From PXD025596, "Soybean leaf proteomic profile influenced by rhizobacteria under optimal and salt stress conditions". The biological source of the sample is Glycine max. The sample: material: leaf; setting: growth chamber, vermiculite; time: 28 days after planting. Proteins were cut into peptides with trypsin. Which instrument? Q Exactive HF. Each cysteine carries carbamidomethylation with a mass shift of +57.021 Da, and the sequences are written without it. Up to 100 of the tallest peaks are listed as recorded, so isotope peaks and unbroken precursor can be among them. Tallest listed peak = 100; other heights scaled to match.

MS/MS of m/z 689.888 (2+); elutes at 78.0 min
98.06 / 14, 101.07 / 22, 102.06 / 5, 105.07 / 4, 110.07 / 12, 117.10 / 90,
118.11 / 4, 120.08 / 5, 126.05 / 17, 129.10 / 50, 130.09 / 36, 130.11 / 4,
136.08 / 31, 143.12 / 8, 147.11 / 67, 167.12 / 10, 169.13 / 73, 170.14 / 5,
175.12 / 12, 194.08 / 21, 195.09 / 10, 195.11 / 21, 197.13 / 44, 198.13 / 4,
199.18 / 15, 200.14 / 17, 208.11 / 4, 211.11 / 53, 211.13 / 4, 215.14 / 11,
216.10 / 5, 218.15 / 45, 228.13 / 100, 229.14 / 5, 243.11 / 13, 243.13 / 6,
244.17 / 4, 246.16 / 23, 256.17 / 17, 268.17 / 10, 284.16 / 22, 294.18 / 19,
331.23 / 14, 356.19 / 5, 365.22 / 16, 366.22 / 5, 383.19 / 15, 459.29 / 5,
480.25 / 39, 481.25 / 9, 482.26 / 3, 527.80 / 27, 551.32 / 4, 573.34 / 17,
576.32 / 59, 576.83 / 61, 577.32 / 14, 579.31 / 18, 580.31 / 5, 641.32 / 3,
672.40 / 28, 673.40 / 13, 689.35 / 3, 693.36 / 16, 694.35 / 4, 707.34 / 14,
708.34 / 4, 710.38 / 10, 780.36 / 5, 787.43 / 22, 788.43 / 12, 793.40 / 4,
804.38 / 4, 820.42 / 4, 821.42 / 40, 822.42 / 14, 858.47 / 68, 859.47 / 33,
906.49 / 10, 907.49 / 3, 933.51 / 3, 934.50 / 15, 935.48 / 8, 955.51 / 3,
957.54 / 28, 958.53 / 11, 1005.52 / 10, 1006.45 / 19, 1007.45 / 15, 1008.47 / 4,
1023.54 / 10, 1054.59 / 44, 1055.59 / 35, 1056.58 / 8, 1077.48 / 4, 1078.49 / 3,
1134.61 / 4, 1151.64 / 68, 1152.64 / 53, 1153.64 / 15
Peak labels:
101.07 → imm(Q)
129.10 → y1-H2O
130.09 → y1-NH3
130.11 → y1-H2O isotope
147.11 → y1
167.12 → internal PP-CO
169.13 → internal PV-CO
170.14 → internal PV-CO isotope
195.11 → internal PP
197.13 → internal PV
198.13 → internal PV isotope
200.14 → a2
211.11 → b2-NH3
218.15 → y2
228.13 → b2
229.14 → b2 isotope
243.11 → internal NQ
268.17 → internal PVA
294.18 → internal PPV
331.23 → y3
356.19 → internal NQL
365.22 → internal PPVA
366.22 → internal PPVA isotope
383.19 → internal PVAD
459.29 → y4
480.25 → internal PPVAD
481.25 → internal PPVAD isotope
482.26 → internal PVADV
527.80 → y10++
573.34 → y5
576.32 → y11++
576.83 → y11++ isotope
577.32 → y11++ 2nd isotope
579.31 → internal PPVADV
580.31 → internal PPVADV isotope
672.40 → y6
673.40 → y6 isotope
787.43 → y7
788.43 → y7 isotope
858.47 → y8
859.47 → y8 isotope
957.54 → y9
1054.59 → y10
1055.59 → y10 isotope
1056.58 → y10 2nd isotope
1134.61 → y11-NH3
1151.64 → y11
1152.64 → y11 isotope
1153.64 → y11 2nd isotope
Suggested sequence: VQPPVADVNQLAK
Confidence in the match: 99%
Modifications: none
Calculated mass: 1377.7616 Da
Cleavages seen: 11 of 12
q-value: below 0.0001
Precursor neutral mass: 1377.761 Da
Residues the ladder does not order: V1-Q2